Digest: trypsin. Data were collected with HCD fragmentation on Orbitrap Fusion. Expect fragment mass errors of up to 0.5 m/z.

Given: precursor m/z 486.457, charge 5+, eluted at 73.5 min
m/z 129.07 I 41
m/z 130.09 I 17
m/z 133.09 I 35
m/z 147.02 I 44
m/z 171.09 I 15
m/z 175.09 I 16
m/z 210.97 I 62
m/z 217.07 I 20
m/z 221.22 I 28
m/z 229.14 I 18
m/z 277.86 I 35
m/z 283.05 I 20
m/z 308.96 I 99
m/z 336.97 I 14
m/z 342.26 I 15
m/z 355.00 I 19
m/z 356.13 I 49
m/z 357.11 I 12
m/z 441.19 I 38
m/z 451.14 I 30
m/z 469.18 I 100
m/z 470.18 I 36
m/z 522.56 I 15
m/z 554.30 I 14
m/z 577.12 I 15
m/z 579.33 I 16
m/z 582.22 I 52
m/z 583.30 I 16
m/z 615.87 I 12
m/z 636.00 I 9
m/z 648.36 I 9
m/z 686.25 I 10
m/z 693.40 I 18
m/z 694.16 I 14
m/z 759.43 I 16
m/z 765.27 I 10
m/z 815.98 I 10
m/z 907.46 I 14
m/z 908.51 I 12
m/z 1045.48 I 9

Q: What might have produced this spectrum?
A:
* ARQLLTDNMDILHAMKDALMK [confident, 99%]

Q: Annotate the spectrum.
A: y1+ = 147.02, y5+ = 577.12, y8+ = 907.46, y10++ = 579.33, y11++ = 636.00, y12++ = 693.40, y14++ = 815.98, b3+ = 356.13, b4+ = 469.18, b5+ = 582.22, b6++ = 342.26, y1-H2O+ = 129.07, b4-H2O+ = 451.14, a4+ = 441.19, a5+ = 554.30, b3+ isotope = 357.11, b4+ isotope = 470.18, b5+ isotope = 583.30